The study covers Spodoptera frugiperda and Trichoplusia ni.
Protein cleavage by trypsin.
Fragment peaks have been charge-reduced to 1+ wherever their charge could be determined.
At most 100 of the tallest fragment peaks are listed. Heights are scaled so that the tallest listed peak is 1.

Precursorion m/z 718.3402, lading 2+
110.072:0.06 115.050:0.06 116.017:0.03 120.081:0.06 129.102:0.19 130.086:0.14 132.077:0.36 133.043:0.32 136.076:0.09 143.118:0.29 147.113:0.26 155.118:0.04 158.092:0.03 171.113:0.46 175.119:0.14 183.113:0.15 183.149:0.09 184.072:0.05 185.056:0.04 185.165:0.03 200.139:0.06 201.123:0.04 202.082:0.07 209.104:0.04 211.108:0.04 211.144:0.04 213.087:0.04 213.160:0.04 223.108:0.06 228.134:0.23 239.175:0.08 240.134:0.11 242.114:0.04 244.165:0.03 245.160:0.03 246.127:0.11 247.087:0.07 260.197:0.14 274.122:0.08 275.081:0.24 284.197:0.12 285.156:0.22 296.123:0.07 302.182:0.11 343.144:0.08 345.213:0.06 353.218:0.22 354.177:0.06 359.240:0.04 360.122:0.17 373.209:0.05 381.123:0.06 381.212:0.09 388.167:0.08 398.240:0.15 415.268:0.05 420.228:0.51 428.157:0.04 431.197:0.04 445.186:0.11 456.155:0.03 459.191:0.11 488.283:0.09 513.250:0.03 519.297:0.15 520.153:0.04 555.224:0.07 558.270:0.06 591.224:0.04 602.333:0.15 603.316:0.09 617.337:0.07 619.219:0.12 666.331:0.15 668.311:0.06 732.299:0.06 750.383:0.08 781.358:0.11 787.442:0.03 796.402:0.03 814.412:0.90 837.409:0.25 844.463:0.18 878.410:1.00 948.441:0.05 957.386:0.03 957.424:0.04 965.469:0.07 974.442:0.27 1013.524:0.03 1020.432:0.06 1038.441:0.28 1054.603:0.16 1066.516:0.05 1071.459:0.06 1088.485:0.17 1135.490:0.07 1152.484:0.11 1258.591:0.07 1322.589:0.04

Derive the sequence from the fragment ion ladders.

In neutral form, the 2+ precursor at m/z 718.3402 has a mass of 1434.666 Da.

y ladder (C-terminus first), start = water + proton (19.018):
y1 147.113: +128.095 = K
y2 260.197: +113.084 = L/I
y3 420.228: +160.031 = C(+57.02)
y4 519.297: +99.069 = V
y5 666.331: +147.034 = M(+15.99)
y6 781.358: +115.027 = D
y7 878.410: +97.052 = P
y8 1038.441: +160.031 = C(+57.02)
y9 1152.484: +114.043 = N
y11 1322.589: +170.105 = a gap that fits A + V, or G + L/I (order open)
Remainder from the last y ion to MH+: 113.08 = L/I

b series read N-terminus first; origin at a proton (1.007):
b2 171.113: +170.106 = a gap that fits A + V, or G + L/I (order open)
b3 284.197: +113.084 = L/I
b4 398.240: +114.043 = N
b5 558.270: +160.030 = C(+57.02)

Between the cleavages of b 171.113 and y 1322.589, by the precursor mass: 57.02 = G

The spectrum matches IGLNC[Carbamidomethyl]PDM[Oxidation]VC[Carbamidomethyl]LK, whose calculated mass is 1434.667 Da. The masses do not tell L from I, so that choice is not read from the ladders.

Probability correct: 99%
Peak labels:
ion	m/z
y7	878.410
y7-CH4SO	814.412
y3	420.228
b2	171.113
imm(C(cam))	133.043
a2	143.118
y8	1038.441
y8-CH4SO	974.442
y1	147.113
GLN internal	285.156
y1-H2O	129.102
y9-CH4SO	1088.485
PDM[Oxidation] internal	360.122
y4	519.297
y5	666.331
b4	398.240
y5-CH4SO	602.333
y1-NH3	130.086
y2	260.197
b3	284.197
PDM[Oxidation]VC[Carbamidomethyl] internal	619.219
y9	1152.484
GLNC[Carbamidomethyl] internal	445.186
PDM[Oxidation]V internal	459.191
y6	781.358
b4-NH3	381.212
LNC[Carbamidomethyl] internal	388.167
y11-CH4SO	1258.591
b5	558.270
y8-H2O	1020.432
C[Carbamidomethyl]PDM[Oxidation] internal	520.153
y7-NH3++	431.197
y11	1322.589